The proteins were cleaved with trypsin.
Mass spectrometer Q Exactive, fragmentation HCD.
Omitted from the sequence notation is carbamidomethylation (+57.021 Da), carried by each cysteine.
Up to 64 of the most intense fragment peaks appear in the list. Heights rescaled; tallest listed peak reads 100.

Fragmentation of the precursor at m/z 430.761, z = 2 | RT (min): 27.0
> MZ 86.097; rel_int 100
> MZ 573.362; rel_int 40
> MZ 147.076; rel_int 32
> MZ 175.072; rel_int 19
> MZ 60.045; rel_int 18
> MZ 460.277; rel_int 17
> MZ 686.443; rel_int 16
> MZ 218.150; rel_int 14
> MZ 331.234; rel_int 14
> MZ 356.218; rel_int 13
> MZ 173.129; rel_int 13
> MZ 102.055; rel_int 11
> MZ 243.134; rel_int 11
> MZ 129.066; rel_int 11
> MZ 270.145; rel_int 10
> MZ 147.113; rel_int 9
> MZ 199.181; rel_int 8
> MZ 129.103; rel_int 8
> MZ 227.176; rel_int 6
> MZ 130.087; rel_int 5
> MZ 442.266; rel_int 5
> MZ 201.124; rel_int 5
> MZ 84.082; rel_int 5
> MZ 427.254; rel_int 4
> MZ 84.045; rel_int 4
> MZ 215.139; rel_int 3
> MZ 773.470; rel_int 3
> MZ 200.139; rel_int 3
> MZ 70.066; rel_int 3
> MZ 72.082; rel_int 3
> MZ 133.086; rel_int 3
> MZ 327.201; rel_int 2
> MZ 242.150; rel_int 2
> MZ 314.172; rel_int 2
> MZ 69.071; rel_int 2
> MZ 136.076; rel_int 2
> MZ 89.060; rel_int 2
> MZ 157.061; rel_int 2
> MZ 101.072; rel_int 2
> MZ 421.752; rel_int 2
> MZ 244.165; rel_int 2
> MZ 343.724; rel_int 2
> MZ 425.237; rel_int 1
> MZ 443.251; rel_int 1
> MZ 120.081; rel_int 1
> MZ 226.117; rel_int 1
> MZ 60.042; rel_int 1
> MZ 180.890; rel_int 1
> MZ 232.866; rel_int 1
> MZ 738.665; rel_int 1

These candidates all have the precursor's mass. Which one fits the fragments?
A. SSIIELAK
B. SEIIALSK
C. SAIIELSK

Answer: A, SSIIELAK. Counting the matched b and y ions gives 9 for A, 3 for B and 2 for C.

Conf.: very strong
Ion assignments: [(60.05, "a1+"), (84.05, "immonium E-H2O"), (84.08, "immonium K-NH3"), (86.10, "immonium L/I"), (102.06, "immonium E"), (129.10, "y1-H2O+"), (130.09, "y1-NH3+"), (147.08, "a2+"), (147.11, "y1+"), (157.06, "b2-H2O+"), (175.07, "b2+"), (199.18, "II-CO internal"), (200.14, "y2-H2O+"), (201.12, "y2-NH3+"), (215.14, "IE-CO internal"), (218.15, "y2+"), (227.18, "II internal"), (243.13, "IE internal"), (270.15, "b3-H2O+"), (314.17, "ELA internal"), (331.23, "y3+"), (343.72, "y6++"), (356.22, "IIE internal"), (421.75, "precursor-H2O++"), (427.25, "IELA internal"), (442.27, "y4-H2O+"), (443.25, "y4-NH3+"), (460.28, "y4+"), (573.36, "y5+"), (686.44, "y6+"), (773.47, "y7+")]